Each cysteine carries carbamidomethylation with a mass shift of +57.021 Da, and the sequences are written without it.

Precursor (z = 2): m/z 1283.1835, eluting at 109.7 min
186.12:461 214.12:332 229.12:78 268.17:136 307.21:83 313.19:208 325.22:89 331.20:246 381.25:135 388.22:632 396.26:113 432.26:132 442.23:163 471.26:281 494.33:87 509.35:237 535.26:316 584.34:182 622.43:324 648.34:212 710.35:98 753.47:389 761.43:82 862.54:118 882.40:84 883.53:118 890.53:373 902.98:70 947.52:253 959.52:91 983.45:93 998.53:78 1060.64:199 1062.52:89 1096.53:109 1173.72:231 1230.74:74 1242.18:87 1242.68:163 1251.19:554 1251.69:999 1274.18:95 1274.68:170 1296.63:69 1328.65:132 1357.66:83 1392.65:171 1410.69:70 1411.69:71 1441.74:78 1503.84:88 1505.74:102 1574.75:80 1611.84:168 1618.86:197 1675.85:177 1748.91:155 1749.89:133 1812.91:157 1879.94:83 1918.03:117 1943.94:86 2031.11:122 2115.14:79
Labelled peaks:
331.20,y3
388.22,y4
535.26,y5
648.34,y6
761.43,y7
1062.52,y9
1392.65,y13
1505.74,y14
1675.85,y16
1812.91,y17
1943.94,y18
325.22,b3
396.26,b4
509.35,b5
622.43,b6
753.47,b7
890.53,b8
1060.64,b10
1173.72,b11
1230.74,b12
1503.84,b15
1618.86,b16
902.98,b17 2+
1918.03,b18
959.52,b18 2+
2031.11,b19
313.19,y3-H2O
471.26,y5-CH4SO
584.34,y6-CH4SO
998.53,y9-CH4SO
1328.65,y13-CH4SO
1441.74,y14-CH4SO
1611.84,y16-CH4SO
1748.91,y17-CH4SO
1879.94,y18-CH4SO
307.21,b3-H2O
862.54,a8
1251.19,parent-CH4SO 2+
1274.18,parent-H2O 2+
1274.68,parent-NH3 2+
268.17,internal PVA
381.25,internal PVAL
494.33,internal PVALL
1251.69,parent-CH4SO 2+ isotope
Suggested sequence: KPVALLMHGLLGSADDWLLM(+15.99)GPSK [0.99]
Modified residues: oxidation on M20; Intensity explained: 76%; Bond coverage: 16 of 23; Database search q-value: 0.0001; Taxon: Bombyx mori; Neutral mass: 2564.352 Da

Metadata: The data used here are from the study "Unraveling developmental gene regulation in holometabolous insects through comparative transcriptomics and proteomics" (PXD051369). The sample comes from Bombyx mori. Conditions of this sample: material: whole animal; time: egg, freshly laid (white); stage: egg. Peptides were produced with trypsin as the protease. Fragmentation: HCD; instrument: Orbitrap Exploris 480.